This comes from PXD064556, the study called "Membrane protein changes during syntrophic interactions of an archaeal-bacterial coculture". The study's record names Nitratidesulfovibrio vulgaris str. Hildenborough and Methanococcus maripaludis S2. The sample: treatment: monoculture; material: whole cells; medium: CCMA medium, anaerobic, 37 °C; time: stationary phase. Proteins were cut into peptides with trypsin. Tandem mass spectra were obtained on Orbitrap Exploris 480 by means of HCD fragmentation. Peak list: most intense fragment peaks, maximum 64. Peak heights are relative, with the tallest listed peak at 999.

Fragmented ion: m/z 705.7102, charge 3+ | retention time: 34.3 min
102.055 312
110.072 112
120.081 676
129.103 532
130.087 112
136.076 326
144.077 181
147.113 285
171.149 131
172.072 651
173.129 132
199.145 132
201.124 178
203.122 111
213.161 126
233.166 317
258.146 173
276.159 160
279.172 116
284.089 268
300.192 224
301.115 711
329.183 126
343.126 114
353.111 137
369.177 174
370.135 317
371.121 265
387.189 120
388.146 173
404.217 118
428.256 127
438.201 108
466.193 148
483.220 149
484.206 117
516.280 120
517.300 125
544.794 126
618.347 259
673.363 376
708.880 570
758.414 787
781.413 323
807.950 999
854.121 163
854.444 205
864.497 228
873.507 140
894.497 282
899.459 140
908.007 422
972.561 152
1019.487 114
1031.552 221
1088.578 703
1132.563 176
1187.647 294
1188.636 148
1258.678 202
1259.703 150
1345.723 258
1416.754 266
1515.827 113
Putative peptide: NGESIVVASAVGHLYTLQEK (confidence 99%)
Mods: none | Molecular formula: C93H151N25O31 | Mass error: +3.8 ppm | Share of listed intensity explained: 79% | Bond coverage: 18 of 19 | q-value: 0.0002 | Protein match: DNA topoisomerase 1 (topA, Q6LYN4) | Species: Methanococcus maripaludis | Order not fixed by the main ion series: N1-G2
Labelled peaks: 807.950 (y15++), 758.414 (y14++), 301.115 (b3+), 1088.578 (y9+), 172.072 (b2+), 708.880 (y13++), 129.103 (y1-H2O+), 908.007 (y17++), 673.363 (y12++), 136.076 (immonium Y), 781.413 (y6+), 370.135 (b4-H2O+), 102.055 (immonium E), 1187.647 (y10+), 147.113 (y1+), 894.497 (y7+), 284.089 (b3-NH3+), 1416.754 (y13+), 371.121 (b4-NH3+), 618.347 (y5+), 1345.723 (y12+), 864.497 (y16++), 300.192 (int(SIV)), 1031.552 (y8+), 1258.678 (y11+), 144.077 (a2+), 201.124 (int(SI)), 258.146 (y2-H2O+), 388.146 (b4+), 276.159 (y2+), 483.220 (b5-H2O+), 173.129 (int(SI-CO)), 199.145 (int(VV)), 171.149 (int(VV-CO)), 544.794 (y9++), 213.161 (int(IV)), 329.183 (int(VASA)), 517.300 (y4+), 516.280 (y8++), 387.189 (y3-NH3+), 404.217 (y3+), 484.206 (b5-NH3+), 1515.827 (y14+), 130.087 (y1-NH3+), 110.072 (immonium H)